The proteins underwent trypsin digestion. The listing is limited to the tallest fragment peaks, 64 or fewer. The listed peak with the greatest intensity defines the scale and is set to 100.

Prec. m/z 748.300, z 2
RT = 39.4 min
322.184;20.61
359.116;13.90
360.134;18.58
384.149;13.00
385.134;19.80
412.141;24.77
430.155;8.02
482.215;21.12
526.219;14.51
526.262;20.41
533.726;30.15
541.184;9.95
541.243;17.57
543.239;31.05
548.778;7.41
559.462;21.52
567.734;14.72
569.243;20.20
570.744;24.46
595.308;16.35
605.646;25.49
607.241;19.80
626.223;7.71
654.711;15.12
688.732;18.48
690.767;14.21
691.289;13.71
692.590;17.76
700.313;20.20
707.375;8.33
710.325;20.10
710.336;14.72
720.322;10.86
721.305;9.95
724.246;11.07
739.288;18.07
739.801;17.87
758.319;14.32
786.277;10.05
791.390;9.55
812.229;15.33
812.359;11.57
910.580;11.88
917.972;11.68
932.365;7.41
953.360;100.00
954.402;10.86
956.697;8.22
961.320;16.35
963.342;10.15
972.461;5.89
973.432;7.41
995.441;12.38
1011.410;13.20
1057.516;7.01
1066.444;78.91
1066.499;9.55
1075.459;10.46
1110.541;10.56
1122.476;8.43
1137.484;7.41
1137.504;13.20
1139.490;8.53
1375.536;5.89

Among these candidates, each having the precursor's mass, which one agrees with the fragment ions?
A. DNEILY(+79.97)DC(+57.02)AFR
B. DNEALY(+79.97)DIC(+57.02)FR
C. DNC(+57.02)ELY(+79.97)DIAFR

Answer: B, DNEALY(+79.97)DIC(+57.02)FR. Ion types: b and y; matched: 4 for A, 13 for B and 1 for C.

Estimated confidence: very strong, 99%
Fragment annotation: y2 = 322.184, y3 = 482.215, y4 = 595.308, y5 = 710.325, y6 = 953.360, y7 = 1066.444, y7(2+) = 533.726, y8 = 1137.484, y8(2+) = 569.243, b3 = 359.116, b4 = 430.155, b5 = 543.239, b6 = 786.277, b4-H2O = 412.141, b5-NH3 = 526.219, prec-H2O(2+) = 739.288, prec-NH3(2+) = 739.801